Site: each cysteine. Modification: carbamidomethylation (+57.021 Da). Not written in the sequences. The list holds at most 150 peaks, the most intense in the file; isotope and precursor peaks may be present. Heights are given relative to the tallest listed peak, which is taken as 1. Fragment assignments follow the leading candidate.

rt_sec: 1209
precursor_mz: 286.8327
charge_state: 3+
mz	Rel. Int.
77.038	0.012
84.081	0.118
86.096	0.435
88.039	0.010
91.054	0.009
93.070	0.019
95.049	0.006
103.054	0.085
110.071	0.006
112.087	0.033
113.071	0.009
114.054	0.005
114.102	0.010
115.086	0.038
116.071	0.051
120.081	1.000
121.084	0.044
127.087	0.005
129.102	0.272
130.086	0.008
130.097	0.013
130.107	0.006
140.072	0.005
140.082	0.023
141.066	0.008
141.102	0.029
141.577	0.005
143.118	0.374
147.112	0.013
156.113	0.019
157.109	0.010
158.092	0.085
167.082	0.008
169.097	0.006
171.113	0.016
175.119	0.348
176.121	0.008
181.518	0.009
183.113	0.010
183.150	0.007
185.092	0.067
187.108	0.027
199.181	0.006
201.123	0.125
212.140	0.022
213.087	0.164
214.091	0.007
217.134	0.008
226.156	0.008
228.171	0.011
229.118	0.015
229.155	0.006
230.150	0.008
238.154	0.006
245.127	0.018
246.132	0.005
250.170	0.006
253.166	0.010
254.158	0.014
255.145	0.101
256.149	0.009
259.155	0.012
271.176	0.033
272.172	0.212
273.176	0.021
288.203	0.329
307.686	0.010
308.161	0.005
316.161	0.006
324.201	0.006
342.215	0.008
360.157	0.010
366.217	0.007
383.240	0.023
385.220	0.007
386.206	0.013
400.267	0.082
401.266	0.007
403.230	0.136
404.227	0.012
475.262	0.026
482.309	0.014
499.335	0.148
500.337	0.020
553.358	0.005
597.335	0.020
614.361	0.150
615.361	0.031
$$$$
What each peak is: 175.119: y1+ +R, 272.172: y2+ +P, 400.267: y3+ +K, 499.335: y4+ +V, 250.170: y4++, 614.361: y5+ +D, 307.686: y5++, 245.127: b2+ +FP, 360.157: b3+ +D, 157.109: y1-H2O+, 158.092: y1-NH3+, 255.145: y2-NH3+, 383.240: y3-NH3+, 482.309: y4-NH3+, 597.335: y5-NH3+, 217.134: a2+, 185.092: int(PD-CO), 213.087: int(PD), 226.156: int(KP), 228.171: int(VK), 84.081: immonium K-NH3, 88.039: immonium D, 112.087: immonium R-NH3, 120.081: immonium F, 121.084: immonium F isotope, 176.121: y1+ isotope, 214.091: int(PD) isotope, 246.132: b2+ isotope, 256.149: y2-NH3+ isotope, 273.176: y2+ isotope, 401.266: y3+ isotope, 500.337: y4+ isotope, 615.361: y5+ isotope
Match: FPDVKPR - 0.99
Elemental formula: C40H63N11O10
Monoisotopic mass: 857.4759 Da
Matched intensity: 54%
Bond coverage: 5 of 6
From protein: Cell-cycle-associated protein kinase GSK, putative (TGME49_265330, A0A125YY77)
Position in protein: 288-294
Species: Toxoplasma gondii
Precursor neutral mass: 857.476 Da

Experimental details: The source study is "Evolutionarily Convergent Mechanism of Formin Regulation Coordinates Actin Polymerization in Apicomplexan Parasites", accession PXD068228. The analysed material came from Toxoplasma gondii ME49. The sample was digested using trypsin. MS/MS acquired on Orbitrap Eclipse.